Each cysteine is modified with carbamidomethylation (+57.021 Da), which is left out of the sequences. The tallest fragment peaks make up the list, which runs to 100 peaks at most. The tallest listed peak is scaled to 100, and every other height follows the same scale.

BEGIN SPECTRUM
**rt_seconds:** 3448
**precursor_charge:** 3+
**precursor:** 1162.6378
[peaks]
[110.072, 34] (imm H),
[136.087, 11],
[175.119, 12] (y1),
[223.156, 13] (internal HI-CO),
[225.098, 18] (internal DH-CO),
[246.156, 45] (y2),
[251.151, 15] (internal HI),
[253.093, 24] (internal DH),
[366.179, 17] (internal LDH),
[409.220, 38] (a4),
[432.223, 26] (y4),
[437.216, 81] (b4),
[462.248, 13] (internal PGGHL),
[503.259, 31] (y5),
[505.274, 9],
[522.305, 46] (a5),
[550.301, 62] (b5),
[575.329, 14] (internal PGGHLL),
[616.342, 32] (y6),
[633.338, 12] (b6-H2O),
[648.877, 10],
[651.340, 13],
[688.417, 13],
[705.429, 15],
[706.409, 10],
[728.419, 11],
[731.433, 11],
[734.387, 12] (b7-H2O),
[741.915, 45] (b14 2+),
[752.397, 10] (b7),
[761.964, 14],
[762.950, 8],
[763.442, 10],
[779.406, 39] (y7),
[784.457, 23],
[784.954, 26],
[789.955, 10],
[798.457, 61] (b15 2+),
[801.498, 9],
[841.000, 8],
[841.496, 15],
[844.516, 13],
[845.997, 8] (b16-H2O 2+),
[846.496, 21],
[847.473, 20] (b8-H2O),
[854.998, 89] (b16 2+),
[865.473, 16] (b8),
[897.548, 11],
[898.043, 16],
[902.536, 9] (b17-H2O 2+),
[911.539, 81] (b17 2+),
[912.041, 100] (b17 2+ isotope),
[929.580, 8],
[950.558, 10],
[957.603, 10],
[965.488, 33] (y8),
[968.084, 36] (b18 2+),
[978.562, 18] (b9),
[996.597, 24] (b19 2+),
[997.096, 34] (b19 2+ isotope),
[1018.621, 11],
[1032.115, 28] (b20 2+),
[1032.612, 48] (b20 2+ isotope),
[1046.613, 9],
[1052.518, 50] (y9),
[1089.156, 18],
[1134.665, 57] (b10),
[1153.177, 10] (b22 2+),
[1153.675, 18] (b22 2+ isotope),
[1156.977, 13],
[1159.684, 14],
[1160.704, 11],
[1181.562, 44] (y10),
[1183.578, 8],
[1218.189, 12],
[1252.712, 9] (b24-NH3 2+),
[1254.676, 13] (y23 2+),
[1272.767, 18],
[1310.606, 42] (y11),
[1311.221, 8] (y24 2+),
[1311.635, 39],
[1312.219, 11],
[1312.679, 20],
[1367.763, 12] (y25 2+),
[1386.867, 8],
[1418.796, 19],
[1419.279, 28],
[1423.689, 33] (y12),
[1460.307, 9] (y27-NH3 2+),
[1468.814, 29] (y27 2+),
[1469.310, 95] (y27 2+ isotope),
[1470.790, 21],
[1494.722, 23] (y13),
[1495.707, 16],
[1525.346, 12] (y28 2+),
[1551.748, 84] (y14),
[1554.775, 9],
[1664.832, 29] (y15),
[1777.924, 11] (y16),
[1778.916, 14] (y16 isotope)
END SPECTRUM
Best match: ALDHITTLLRPGGHLLLIGALEESWYLAGEAR
Probability correct: 0.99
Also possible: none in contention
Mods: none | Chemical formula: C159H253N43O45 | Precursor error: +2.4 ppm | Bonds covered: 23 of 31 | Taxon: Homo sapiens | Observed mass: 3484.892 Da | Order not fixed by the main ion series: A1-H4, P11-H14, G29-E30

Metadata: The biological material was derived from Homo sapiens. Digested with trypsin. The fragmentation method was HCD.